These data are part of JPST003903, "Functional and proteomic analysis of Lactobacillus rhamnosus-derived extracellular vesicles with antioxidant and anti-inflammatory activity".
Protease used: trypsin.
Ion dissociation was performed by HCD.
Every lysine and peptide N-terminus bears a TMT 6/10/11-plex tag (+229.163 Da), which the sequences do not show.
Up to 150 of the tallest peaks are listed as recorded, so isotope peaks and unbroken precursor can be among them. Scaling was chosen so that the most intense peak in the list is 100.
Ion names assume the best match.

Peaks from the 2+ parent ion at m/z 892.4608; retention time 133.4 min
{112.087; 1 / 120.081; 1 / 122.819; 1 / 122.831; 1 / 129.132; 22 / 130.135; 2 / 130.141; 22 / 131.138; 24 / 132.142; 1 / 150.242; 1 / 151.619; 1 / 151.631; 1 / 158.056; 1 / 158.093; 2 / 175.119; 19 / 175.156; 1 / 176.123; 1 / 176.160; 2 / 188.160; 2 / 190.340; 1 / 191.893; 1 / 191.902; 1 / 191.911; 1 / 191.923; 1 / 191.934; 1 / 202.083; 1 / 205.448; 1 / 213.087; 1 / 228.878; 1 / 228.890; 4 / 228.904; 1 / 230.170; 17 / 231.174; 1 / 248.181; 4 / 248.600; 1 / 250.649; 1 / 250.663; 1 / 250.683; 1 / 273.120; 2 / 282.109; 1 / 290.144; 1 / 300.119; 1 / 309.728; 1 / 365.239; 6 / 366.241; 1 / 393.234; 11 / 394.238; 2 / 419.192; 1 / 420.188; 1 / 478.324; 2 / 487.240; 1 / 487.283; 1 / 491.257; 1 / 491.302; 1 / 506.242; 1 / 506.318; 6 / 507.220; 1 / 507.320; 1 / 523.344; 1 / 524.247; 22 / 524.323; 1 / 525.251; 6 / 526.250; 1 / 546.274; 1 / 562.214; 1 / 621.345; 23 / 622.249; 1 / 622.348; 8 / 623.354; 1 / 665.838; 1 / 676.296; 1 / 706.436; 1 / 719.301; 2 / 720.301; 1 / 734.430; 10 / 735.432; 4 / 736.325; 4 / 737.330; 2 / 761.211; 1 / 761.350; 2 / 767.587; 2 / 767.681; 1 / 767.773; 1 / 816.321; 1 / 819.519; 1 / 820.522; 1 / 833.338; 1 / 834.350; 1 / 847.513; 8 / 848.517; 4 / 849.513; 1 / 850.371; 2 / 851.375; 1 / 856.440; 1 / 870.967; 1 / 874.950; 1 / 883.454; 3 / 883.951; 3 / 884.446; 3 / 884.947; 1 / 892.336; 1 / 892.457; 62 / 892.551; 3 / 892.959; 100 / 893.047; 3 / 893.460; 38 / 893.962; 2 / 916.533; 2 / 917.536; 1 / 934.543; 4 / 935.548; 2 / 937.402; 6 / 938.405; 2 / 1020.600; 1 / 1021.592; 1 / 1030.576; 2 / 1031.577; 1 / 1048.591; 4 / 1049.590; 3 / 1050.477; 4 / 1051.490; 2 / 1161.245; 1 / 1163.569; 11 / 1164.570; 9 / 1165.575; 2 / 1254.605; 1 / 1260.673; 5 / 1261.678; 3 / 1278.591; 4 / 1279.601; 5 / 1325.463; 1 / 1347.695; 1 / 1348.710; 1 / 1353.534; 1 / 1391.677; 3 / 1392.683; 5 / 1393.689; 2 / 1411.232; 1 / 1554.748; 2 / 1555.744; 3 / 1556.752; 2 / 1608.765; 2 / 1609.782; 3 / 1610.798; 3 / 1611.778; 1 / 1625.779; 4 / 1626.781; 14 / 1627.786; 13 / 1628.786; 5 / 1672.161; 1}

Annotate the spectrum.
- y1, 175.119
- y2, 290.144
- y4, 524.247
- y6, 736.325
- y7, 850.371
- y8, 937.402
- y9, 1050.477
- y10, 1163.569
- y11, 1278.591
- y12, 1391.677
- b1, 393.234
- b2, 506.318
- b3, 621.345
- b4, 734.430
- b5, 847.513
- b6, 934.543
- b7, 1048.591
- b9, 1260.673
- b10, 1347.695
- b12, 1609.782
- y1-NH3, 158.093
- y2-NH3, 273.120
- y3-NH3, 420.188
- y4-H2O, 506.242
- y4-NH3, 507.220
- y5-NH3, 622.249
- y6-NH3, 719.301
- y7-NH3, 833.338
- b6-H2O, 916.533
- b7-H2O, 1030.576
- a1, 365.239
- a2, 478.324
- a4, 706.436
- a5, 819.519
- p-H2O++, 883.454
- p++, 892.457
- internal SN, 202.083
- internal PD, 213.087
- internal PDS-H2O, 282.109
- internal PDS, 300.119
- internal PDSFD, 562.214
- immonium R-NH3, 112.087
- immonium F, 120.081
- tag ion, 230.170
- reporter, 129.132
- reporter, 130.135
- reporter, 130.141
- reporter, 131.138
- reporter 13C, 132.142
- y1 13C, 176.123
- tag ion 13C, 231.174
- a1 13C, 366.241
- b1 13C, 394.238
- b2 13C, 507.320
- y4 13C, 525.251
- y4 13C2, 526.250
- b3 13C, 622.348
- b3 13C2, 623.354
- y6-NH3 13C, 720.301
- b4 13C, 735.432
- y6 13C, 737.330
- a5 13C, 820.522
- b5 13C, 848.517
- b5 13C2, 849.513
- y7 13C, 851.375
- p-H2O++ 13C, 883.951
- p-H2O++ 13C2, 884.446
- p-H2O++ 13C3, 884.947
- p++ 13C, 892.959
- p++ 13C2, 893.460
- p++ 13C3, 893.962
- b6-H2O 13C, 917.536
- b6 13C, 935.548
- y8 13C, 938.405
- b7-H2O 13C, 1031.577
- b7 13C, 1049.590
- y10 13C, 1164.570
- y10 13C2, 1165.575
- b9 13C, 1261.678
- y11 13C, 1279.601
- b10 13C, 1348.710
- y12 13C, 1392.683
- y12 13C2, 1393.689
- b12 13C, 1610.798

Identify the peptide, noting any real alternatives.
YLDLISNPDSFDR - 99%

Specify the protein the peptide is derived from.
Lysine--tRNA ligase (lysS, A0A6N2ZLR0), residues 168 to 180.

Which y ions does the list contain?
y1, y2, y4, y6, y7, y8, y9, y10, y11 and y12.

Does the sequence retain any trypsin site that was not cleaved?
No missed cleavages.